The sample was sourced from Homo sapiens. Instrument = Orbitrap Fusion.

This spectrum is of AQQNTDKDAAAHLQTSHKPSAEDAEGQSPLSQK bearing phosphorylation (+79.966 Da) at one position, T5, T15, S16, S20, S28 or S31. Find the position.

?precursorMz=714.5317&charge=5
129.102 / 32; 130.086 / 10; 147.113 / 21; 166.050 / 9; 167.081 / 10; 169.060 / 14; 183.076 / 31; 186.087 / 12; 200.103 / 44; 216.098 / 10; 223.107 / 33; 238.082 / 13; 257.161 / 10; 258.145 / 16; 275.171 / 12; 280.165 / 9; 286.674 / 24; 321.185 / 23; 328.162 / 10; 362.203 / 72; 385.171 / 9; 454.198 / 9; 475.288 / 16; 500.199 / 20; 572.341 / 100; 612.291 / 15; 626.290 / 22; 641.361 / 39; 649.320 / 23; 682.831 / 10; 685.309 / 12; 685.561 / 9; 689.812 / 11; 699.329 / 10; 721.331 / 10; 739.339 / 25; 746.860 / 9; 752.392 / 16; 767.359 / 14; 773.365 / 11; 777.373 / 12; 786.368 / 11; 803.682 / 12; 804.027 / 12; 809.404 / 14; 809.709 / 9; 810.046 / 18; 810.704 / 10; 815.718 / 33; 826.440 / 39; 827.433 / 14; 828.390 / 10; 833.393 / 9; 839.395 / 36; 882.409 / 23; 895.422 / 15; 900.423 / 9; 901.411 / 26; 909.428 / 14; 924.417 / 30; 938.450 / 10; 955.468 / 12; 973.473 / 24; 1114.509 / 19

Fits S28, not S31: y5^2 at 286.674, y3 at 362.203 and y5 at 572.341. When tested against b23^3 at 815.718, b24^3 at 839.395 and y8 at 924.417, the placement at S28 holds and the placement at S20 does not. The fragment evidence, b23^3 at 815.718, b24^3 at 839.395 and y8 at 924.417, agrees with S28 but not with S16. Position of the modification: S28. Written out: AQQNTDKDAAAHLQTSHKPSAEDAEGQS[+79.9663]PLSQK.

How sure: firm, 99%
Fragment annotation:
- y1-H2O, 129.10
- y1-NH3, 130.09
- y1, 147.11
- b2-NH3, 183.08
- internal GQ, 186.09
- b2, 200.10
- internal NT, 216.10
- y2-H2O, 257.16
- y2-NH3, 258.15
- y2, 275.17
- y5^2, 286.67
- y6-H3PO4^2, 321.19
- b3, 328.16
- y3, 362.20
- internal PSAE, 385.17
- y8-NH3^2, 454.20
- y4, 475.29
- internal PSAED, 500.20
- y5, 572.34
- b12^2, 626.29
- y6-H3PO4, 641.36
- b18^3, 649.32
- b13^2, 682.83
- y6-H2O, 721.33
- y6, 739.34
- b14^2, 746.86
- y21^3, 773.37
- b22^3, 777.37
- b7, 786.37
- b23^3, 815.72
- y8-H3PO4, 826.44
- y8-H3PO4+i, 827.43
- b24^3, 839.40
- b25^3, 882.41
- b17-H2O^2, 900.42
- b17^2, 909.43
- y8, 924.42
- b18^2, 973.47
- b11, 1114.51